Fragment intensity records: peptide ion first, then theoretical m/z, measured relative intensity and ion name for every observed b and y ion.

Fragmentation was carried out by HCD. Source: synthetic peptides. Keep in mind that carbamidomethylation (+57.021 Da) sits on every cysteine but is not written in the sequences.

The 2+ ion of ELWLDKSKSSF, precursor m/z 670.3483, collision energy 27
166.086	12	y1+
243.134	20	b2+
253.118	19	y2+
340.150	6	y3+
342.190	1	y6++
399.703	1	y7++
429.213	30	b3+
456.245	6	y8++
468.245	7	y4+
500.777	1	b8++
542.297	6	b4+
544.293	7	b9++
549.285	100	y9++
555.277	18	y5+
587.809	16	b10++
605.827	20	y10++
657.324	5	b5+
683.372	24	y6+
785.419	2	b6+
798.399	53	y7+
872.451	4	b7+
911.483	50	y8+
1000.546	9	b8+
1087.578	4	b9+
1097.563	31	y9+
1174.610	1	b10+
1210.647	1	y10+

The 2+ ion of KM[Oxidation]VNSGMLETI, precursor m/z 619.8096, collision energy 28
132.102	27	y1+
233.150	100	y2+
276.138	2	b2+
362.192	7	y3+
375.206	6	b3+
382.675	6	b7++
439.217	11	b8++
475.276	2	y4+
489.249	6	b4+
503.738	9	b9++
554.262	19	b10++
576.281	3	b5+
633.302	12	b6+
764.343	77	b7+
877.427	48	b8+
1006.470	77	b9+
1107.517	15	b10+

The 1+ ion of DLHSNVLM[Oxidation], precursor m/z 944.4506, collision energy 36
166.053	10	y1+
279.137	18	y2+
366.177	100	b3+
453.209	44	b4+
492.249	2	y4+
567.252	63	b5+
579.281	7	y5+
666.321	76	b6+
716.340	11	y6+
779.405	17	b7+
829.424	3	y7+

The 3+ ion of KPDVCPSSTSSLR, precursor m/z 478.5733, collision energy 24
175.119	4	y1+
226.155	4	b2+
282.161	7	y5++
288.203	4	y2+
300.644	14	b5++
325.677	4	y6++
341.182	3	b3+
349.171	3	b6++
375.235	19	y3+
392.687	25	b7++
417.719	26	y8++
436.203	2	b8++
440.250	17	b4+
462.267	51	y4+
497.735	5	y9++
563.315	51	y5+
600.281	100	b5+
650.347	74	y6+
737.379	12	y7+
784.366	15	b7+
834.432	16	y8+
871.398	8	b8+
972.445	2	b9+

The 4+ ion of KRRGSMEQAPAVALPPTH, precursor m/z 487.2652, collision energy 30
156.077	42	y1+
226.119	18	y4++
257.124	4	y2+
282.661	2	y5++
348.850	1	b9+++
354.177	14	y3+
367.713	1	y7++
381.201	2	b10+++
404.880	3	b11+++
423.224	2	b7++
451.230	100	y4+
461.582	1	b13+++
487.253	39	b8++
522.772	28	b9++
551.306	1	y11++
564.314	8	y5+
571.298	3	b10++
606.817	75	b11++
635.351	7	y6+
656.351	53	b12++
691.870	81	b13++
734.420	5	y7+
748.412	8	b14++
845.464	1	b16++

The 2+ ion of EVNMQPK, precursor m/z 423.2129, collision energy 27
147.113	8	y1+
229.118	8	b2+
244.166	100	y2+
252.136	1	y4++
309.157	8	y5++
343.161	2	b3+
358.692	2	y6++
372.224	19	y3+
503.265	29	y4+
617.308	91	y5+
716.376	4	y6+

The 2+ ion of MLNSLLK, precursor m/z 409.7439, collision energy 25
147.113	7	y1+
245.132	16	b2+
260.197	9	y2+
287.682	1	y5++
344.224	2	y6++
359.175	2	b3+
373.281	3	y3+
446.207	1	b4+
460.313	9	y4+
559.291	1	b5+
574.356	100	y5+
672.375	1	b6+
687.440	84	y6+

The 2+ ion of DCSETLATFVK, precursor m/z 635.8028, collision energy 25
147.113	9	y1+
246.181	5	y2+
276.065	57	b2+
363.097	9	b3+
393.250	9	y3+
492.139	5	b4+
494.297	15	y4+
498.274	1	y9++
565.334	25	y5+
578.289	8	y10++
593.187	5	b5+
678.419	18	y6+
706.271	3	b6+
777.308	2	b7+
779.466	41	y7+
878.356	1	b8+
908.509	26	y8+
995.541	100	y9+
1025.424	1	b9+
1124.493	1	b10+

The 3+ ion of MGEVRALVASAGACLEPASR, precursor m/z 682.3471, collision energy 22
175.119	7	y1+
215.624	3	y4++
262.151	3	y2+
379.205	4	b7++
416.703	33	y7++
428.739	6	b8++
430.241	100	y4+
452.221	11	y8++
464.258	7	b9++
480.732	10	y9++
507.774	12	b10++
516.251	13	y10++
543.292	9	b11++
559.283	73	y5+
559.767	7	y11++
571.803	50	b12++
573.281	3	b5+
595.285	8	y12++
607.322	32	b13++
644.318	3	b6+
672.367	68	y6+
687.337	24	b14++
743.879	12	b15++
757.403	14	b7+
808.400	26	b16++
832.398	71	y7+
856.471	24	b8+
903.435	21	y8+
927.508	20	b9+
957.497	8	y19++
960.457	53	y9+
1014.540	16	b10+
1031.494	8	y10+
1085.577	16	b11+
1118.526	11	y11+
1142.599	11	b12+
1189.563	7	y12+
1213.636	21	b13+
1373.666	3	b14+